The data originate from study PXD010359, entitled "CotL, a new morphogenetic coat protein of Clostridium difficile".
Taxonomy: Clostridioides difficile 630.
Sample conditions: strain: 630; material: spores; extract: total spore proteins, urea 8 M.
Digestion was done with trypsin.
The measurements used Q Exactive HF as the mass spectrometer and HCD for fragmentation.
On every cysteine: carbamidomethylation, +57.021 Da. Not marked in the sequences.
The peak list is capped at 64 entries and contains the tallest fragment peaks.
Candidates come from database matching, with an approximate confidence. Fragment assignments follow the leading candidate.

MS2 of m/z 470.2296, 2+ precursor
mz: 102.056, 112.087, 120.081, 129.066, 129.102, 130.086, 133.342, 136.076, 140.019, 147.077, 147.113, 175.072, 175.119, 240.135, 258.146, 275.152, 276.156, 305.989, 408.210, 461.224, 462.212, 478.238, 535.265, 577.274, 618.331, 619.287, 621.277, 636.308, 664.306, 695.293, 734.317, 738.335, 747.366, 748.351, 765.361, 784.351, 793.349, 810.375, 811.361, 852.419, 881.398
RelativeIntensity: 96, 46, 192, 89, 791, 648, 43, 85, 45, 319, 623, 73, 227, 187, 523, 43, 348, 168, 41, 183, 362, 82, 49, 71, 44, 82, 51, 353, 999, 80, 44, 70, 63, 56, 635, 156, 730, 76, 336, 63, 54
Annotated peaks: y1 +K = 147.113 | y2 +E = 276.156 | y4 +GE = 462.212 | y5 +R = 618.331 | y7 +SF = 852.419 | b2 +SS = 175.072 | b4 +FR = 478.238 | b5 +G = 535.265 | b6 +E = 664.306 | b7 +E = 793.349 | y1-H2O = 129.102 | y1-NH3 = 130.086 | y2-H2O = 258.146 | y6-H2O = 747.366 | y6-NH3 = 748.351 | a2 = 147.077 | a6 = 636.308 | prec-H2O++ = 461.224 | imm E = 102.056 | imm R-NH3 = 112.087 | imm F = 120.081
Matches:
1. SSFRGEEK, 99%
Calculated monoisotopic mass: 938.4458 Da; Share of listed intensity explained: 72%; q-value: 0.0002; Observed mass: 938.445 Da